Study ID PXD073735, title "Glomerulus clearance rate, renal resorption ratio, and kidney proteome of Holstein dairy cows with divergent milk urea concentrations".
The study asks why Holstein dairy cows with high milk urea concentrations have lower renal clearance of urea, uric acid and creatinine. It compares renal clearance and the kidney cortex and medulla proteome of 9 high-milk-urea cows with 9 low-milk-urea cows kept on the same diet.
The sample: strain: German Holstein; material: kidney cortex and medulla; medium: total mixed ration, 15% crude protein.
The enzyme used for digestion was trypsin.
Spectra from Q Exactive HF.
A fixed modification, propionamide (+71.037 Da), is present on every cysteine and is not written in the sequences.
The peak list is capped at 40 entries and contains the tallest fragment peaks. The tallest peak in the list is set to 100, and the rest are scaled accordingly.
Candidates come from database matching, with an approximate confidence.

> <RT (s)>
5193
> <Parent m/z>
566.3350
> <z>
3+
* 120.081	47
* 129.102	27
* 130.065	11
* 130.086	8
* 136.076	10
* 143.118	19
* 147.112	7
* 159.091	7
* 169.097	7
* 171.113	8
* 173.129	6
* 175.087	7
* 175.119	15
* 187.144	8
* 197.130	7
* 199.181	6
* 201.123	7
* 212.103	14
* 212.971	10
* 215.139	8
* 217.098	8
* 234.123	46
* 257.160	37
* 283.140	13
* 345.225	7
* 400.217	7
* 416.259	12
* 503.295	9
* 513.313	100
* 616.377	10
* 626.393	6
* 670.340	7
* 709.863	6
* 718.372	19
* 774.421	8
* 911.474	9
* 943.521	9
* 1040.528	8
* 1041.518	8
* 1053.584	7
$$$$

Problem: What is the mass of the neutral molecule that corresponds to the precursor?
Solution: A neutral mass of 1695.983 Da follows from (m/z − 1.00728) × 3.

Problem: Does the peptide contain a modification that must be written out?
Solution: None.

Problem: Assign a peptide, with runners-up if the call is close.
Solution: GLQTILKDTTLPALGR
Est. probability: 0.99
Competing matches: none

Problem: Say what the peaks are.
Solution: 143.118 -> a2, 171.113 -> b2, 175.119 -> y1, 257.160 -> y5^2, 345.225 -> y3, 400.217 -> b4, 416.259 -> y4, 513.313 -> b5, 626.393 -> b6, 943.521 -> y9, 1053.584 -> b10-18

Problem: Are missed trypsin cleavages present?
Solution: Missed sites: 1, after K7.

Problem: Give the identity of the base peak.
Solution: What appears at m/z 513.313 is b5, namely the first 5 residues (GLQTI), charge 1+.

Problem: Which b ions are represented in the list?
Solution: b2, b4, b5 and b6.